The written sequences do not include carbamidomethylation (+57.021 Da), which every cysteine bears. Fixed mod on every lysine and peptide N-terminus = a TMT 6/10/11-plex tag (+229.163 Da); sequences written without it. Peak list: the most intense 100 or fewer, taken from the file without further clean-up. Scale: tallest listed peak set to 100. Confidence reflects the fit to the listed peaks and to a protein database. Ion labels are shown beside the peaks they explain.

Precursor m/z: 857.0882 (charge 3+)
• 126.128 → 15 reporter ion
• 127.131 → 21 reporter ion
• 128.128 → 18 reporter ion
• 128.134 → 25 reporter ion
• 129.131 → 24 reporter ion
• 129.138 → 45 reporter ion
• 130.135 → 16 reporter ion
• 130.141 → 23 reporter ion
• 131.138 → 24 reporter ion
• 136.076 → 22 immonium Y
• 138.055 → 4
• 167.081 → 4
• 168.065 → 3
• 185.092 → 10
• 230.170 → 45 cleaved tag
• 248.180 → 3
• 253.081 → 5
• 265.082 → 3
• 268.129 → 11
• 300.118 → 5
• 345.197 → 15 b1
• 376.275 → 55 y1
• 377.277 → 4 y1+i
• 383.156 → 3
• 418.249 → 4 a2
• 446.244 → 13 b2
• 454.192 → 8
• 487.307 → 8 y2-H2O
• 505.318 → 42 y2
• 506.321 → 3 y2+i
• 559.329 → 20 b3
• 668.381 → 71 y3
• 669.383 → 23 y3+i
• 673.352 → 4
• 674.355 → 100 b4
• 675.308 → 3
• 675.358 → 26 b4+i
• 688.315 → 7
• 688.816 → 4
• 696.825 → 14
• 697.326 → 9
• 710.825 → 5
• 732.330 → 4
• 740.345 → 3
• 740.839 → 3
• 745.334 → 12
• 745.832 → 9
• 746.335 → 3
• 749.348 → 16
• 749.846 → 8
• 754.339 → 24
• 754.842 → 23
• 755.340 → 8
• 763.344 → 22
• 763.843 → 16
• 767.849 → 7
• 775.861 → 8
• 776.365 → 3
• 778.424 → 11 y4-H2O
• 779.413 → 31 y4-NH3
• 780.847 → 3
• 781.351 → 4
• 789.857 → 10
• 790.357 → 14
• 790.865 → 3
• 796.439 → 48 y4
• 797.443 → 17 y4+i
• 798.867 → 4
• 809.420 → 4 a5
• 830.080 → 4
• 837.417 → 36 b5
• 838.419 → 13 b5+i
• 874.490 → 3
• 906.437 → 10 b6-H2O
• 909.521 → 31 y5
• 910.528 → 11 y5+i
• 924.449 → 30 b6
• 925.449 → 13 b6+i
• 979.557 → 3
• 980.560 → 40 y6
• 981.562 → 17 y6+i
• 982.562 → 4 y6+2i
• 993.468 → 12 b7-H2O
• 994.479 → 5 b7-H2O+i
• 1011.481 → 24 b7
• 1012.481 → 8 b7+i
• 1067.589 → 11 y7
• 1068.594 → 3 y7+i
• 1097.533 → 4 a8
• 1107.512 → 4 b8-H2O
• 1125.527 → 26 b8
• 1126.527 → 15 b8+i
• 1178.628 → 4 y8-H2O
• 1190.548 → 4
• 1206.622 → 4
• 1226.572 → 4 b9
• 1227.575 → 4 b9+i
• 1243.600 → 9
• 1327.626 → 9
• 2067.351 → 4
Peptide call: DTLDYSSNTM(ox)ESALQYEK
Estimated probability: 0.99
Chemical formula: C104[13C]8H175N23[15N]2O41S; Calculated mass: 2568.2307 Da; Precursor error: +4.7 ppm; Explained intensity: 76%; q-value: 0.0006; From protein: Cysteine--tRNA ligase, cytoplasmic (CARS1, P49589); Protein positions: 440-457; Taxon: Homo sapiens; Neutral mass: 2568.243 Da; Order not fixed by the main ion series: M10-E11

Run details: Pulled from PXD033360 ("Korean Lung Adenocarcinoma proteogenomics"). Species sampled: Homo sapiens. Conditions of this sample: material: lung tissue; clinical group: never-smoker lung adenocarcinoma without EGFR or ALK alteration; extract: tryptic peptides, high-pH reversed-phase fraction, global proteome; fraction: 24. The sample was digested using trypsin. Fragmentation: HCD; instrument: Q Exactive.